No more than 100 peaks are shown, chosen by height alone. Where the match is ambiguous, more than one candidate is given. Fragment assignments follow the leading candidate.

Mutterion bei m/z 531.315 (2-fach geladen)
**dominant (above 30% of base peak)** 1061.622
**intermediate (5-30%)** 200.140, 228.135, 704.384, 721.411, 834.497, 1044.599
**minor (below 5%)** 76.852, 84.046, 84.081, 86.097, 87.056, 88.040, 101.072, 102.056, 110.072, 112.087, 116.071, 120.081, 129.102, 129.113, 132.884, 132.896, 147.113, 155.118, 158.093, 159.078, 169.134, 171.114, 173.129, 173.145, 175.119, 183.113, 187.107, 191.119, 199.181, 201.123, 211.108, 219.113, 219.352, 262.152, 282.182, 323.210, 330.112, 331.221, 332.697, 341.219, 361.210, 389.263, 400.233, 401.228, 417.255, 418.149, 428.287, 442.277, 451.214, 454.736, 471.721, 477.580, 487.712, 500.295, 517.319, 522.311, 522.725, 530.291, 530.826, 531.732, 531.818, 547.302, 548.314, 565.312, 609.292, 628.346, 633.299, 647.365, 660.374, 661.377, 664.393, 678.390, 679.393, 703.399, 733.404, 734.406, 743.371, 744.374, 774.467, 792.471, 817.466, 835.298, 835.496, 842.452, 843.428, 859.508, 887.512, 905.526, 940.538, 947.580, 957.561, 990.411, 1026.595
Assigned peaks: 175.119 = y1+ +R | 331.221 = y2+ +R | 517.319 = y4+ +VS | 664.393 = y5+ +F | 332.697 = y5++ | 721.411 = y6+ +G | 361.210 = y6++ | 834.497 = y7+ +I | 947.580 = y8+ +L | 228.135 = b2+ +NL | 341.219 = b3+ +I | 887.512 = b8+ | 158.093 = y1-NH3+ | 401.228 = y3-NH3+ | 500.295 = y4-NH3+ | 647.365 = y5-NH3+ | 703.399 = y6-H2O+ | 704.384 = y6-NH3+ | 817.466 = y7-NH3+ | 211.108 = b2-NH3+ | 323.210 = b3-H2O+ | 87.056 = a1+ | 200.140 = a2+ | 522.311 = parent-H2O++ | 1061.622 = parent+ | 86.097 = imm(L/I) | 112.087 = imm(R-NH3) | 120.081 = imm(F) | 129.113 = imm(R) | 835.496 = y7+ M+1
Peptide candidates:
* NLIGFVSRR (near certain)
Mods: none
Formula: C47H80N16O12
Theoretical neutral mass: 1060.6142 Da
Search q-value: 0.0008
Source protein: Biliverdin reductase A (BLVRA, P53004)
Taxon: Homo sapiens
Precursor neutral mass: 1060.615 Da

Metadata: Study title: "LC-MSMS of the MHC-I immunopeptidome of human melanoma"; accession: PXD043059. organism=Homo sapiens. Conditions of this sample: extract: MHC class I immunoprecipitated peptides. A protease was not used on the sample before the peptides were measured. The data come from orbitrap.